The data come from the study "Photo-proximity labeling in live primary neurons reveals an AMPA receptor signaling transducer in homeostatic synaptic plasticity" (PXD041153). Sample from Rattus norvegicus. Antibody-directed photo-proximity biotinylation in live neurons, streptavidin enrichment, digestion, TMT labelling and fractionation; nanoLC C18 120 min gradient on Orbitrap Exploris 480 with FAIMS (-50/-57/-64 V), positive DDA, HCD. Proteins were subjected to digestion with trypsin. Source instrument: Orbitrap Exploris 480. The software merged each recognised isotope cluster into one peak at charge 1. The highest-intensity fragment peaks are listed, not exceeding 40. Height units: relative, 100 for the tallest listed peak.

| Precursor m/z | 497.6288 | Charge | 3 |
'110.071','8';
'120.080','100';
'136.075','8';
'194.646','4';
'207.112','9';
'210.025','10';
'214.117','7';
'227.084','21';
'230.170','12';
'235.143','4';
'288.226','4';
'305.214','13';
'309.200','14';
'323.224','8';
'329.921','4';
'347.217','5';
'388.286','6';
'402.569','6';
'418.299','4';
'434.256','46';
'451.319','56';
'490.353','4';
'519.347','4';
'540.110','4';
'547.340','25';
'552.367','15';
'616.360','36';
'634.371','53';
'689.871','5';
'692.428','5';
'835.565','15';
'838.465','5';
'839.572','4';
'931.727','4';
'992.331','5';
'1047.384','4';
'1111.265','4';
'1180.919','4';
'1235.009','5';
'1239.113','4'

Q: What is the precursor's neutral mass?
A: 1489.865 Da, obtained as 3 × (m/z − 1.00728).

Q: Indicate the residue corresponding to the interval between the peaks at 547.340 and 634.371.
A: Observed difference: 87.031. Matching residue: serine (S). Residue mass: 87.032.

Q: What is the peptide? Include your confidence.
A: [TMTpro]-EISFGTTK[TMTpro]
Match confidence: very strong
Lower-ranked matches: none

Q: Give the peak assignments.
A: F immonium 120.080 | intact tag 305.214 | b1 434.256 | y1 451.319 | a2 519.347 | b2 547.340 | y2 552.367 | b3-H2O 616.360 | b3 634.371 | y4-H2O 692.428 | b5 838.465